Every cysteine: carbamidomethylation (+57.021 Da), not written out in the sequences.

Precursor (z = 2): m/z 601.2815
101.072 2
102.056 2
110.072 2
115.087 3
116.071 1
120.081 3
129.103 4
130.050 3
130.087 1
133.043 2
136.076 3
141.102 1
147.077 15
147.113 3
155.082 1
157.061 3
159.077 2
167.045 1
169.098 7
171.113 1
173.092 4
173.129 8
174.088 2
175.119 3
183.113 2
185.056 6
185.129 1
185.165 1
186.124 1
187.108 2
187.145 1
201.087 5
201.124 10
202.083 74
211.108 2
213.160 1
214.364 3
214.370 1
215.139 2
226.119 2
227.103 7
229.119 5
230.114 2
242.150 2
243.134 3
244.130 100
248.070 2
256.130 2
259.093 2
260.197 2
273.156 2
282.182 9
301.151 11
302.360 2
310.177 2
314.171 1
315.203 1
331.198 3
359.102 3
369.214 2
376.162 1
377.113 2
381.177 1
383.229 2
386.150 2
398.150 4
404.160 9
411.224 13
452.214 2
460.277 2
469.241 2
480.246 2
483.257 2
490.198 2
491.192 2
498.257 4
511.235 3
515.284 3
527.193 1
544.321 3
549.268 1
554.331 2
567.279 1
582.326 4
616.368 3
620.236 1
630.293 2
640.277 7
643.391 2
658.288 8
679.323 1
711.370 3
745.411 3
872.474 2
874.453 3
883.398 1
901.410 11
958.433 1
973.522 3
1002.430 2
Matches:
#1 SNVPALESCPQ - very strong, 99%
Chemical formula: C49H80N14O19S
Calculated monoisotopic mass: 1200.5445 Da
Precursor mass error: +3.3 ppm
Explained intensity: 69%
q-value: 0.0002
Protein match: Small ribosomal subunit protein uS12 (rpsL, Q5ZYP8)
Peak annotations:
| m/z | ion |
|---|---|
| 147.077 | y1 |
| 244.130 | y2 |
| 404.160 | y3 |
| 491.192 | y4 |
| 620.236 | y5 |
| 901.410 | y8 |
| 202.083 | b2 |
| 301.151 | b3 |
| 469.241 | b5 |
| 582.326 | b6 |
| 711.370 | b7 |
| 958.433 | b9 |
| 130.050 | y1-NH3 |
| 226.119 | y2-H2O |
| 227.103 | y2-NH3 |
| 386.150 | y3-H2O |
| 883.398 | y8-H2O |
| 185.056 | b2-NH3 |
| 381.177 | b4-NH3 |
| 452.214 | b5-NH3 |
| 174.088 | a2 |
| 273.156 | a3 |
| 554.331 | a6 |
| 141.102 | PA-CO internal |
| 169.098 | PA internal |
| 185.129 | AL internal |
| 215.139 | LE-CO internal |
| 243.134 | LE internal |
| 248.070 | SC internal |
| 282.182 | PAL internal |
| 314.171 | ALE internal |
| 359.102 | ESC-H2O internal |
| 377.113 | ESC internal |
| 411.224 | PALE internal |
| 490.198 | LESC internal |
| 498.257 | PALES internal |
| 658.288 | PALESC internal |
| 101.072 | imm(Q) |
| 102.056 | imm(E) |
| 133.043 | imm(C(cam)) |

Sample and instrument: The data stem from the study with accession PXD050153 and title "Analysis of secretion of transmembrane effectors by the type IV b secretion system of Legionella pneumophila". The sample under study is from Legionella pneumophila. Proteolytic enzyme: trypsin. The fragmentation method was HCD, and the measurements were made on Q Exactive.